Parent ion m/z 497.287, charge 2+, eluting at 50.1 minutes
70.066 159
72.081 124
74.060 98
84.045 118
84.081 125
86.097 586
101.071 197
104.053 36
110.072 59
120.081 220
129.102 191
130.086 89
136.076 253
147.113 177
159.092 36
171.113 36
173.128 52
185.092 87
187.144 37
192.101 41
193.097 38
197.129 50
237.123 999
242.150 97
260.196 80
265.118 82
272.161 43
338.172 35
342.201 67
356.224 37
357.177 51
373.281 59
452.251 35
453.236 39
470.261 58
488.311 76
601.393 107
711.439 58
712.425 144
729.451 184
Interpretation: TYQIDLLK (confidence 90%)
Formula: C46H76N10O14
Calculated monoisotopic mass: 992.5542 Da
Explained intensity: 78%
Bond coverage: 6 of 7
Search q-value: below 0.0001
Precursor neutral mass: 992.559 Da
Matched peaks: 74.060 is a(1), 84.045 is Imm-Q-17, 84.081 is Imm-K-17, 86.097 is Imm-L/I, 101.071 is Imm-Q, 129.102 is y(1)-18, 130.086 is y(1)-17, 136.076 is Imm-Y, 147.113 is y(1), 237.123 is a(2), 242.150 is int(QI), 260.196 is y(2), 265.118 is b(2), 342.201 is int(IDL), 356.224 is y(6)-18^2, 357.177 is int(QID), 373.281 is y(3), 470.261 is int(QIDL), 488.311 is y(4), 601.393 is y(5), 711.439 is y(6)-18, 712.425 is y(6)-17, 729.451 is y(6)

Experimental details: Material from Maribacter sp. MAR_2009_72 was analysed. Recorded for this sample: strain: MAR_2009_72 (DSM 29384); material: cells; medium: HaHa_100V with 0.3 g/L casamino acids; treatment: galactose; dose: 2 g/L; time: harvest at OD600 0.25. Proteins were cut into peptides with trypsin. Which instrument and fragmentation? Q Exactive HF and HCD.